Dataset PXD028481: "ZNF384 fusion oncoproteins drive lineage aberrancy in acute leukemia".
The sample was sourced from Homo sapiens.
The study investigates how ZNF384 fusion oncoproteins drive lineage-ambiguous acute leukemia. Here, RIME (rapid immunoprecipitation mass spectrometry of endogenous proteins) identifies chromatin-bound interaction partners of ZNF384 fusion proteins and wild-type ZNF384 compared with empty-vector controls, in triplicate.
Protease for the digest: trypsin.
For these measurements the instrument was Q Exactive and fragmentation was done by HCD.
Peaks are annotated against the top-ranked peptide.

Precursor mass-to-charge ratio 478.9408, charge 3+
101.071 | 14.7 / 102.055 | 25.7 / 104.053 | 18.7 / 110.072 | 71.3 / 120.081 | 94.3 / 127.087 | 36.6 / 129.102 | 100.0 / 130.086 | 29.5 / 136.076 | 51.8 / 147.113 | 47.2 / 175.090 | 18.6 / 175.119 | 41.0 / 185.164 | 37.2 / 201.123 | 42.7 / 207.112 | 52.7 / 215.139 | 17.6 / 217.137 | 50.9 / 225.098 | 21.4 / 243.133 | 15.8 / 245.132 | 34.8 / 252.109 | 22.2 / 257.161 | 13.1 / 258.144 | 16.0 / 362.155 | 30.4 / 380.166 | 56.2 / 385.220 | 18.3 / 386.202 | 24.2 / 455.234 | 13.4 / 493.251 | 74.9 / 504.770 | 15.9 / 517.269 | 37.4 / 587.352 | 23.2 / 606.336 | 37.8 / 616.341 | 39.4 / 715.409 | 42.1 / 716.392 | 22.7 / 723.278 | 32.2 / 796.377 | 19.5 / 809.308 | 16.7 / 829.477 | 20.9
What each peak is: 101.071 (imm Q) | 102.055 (imm E) | 110.072 (imm H) | 129.102 (y1-18) | 130.086 (y1-17) | 147.113 (y1) | 252.109 (b2) | 257.161 (y2-18) | 258.144 (y2-17) | 362.155 (b3-18) | 380.166 (b3) | 385.220 (y3-18) | 386.202 (y3-17) | 493.251 (b4) | 587.352 (y5) | 606.336 (b5) | 716.392 (y6) | 829.477 (y7)
Peptide call: HNQLILEAIQQK
Confidence: 99%
Calculated monoisotopic mass: 1433.7991 Da
Precursor mass error: +1.0 ppm
Explained intensity: 46%
Bonds covered: 7 of 11
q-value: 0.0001
Protein: Zinc finger and BTB domain-containing protein 40 (ZBTB40, Q9NUA8)
Protein positions: 581-592
Organism: Homo sapiens
Neutral mass: 1433.801 Da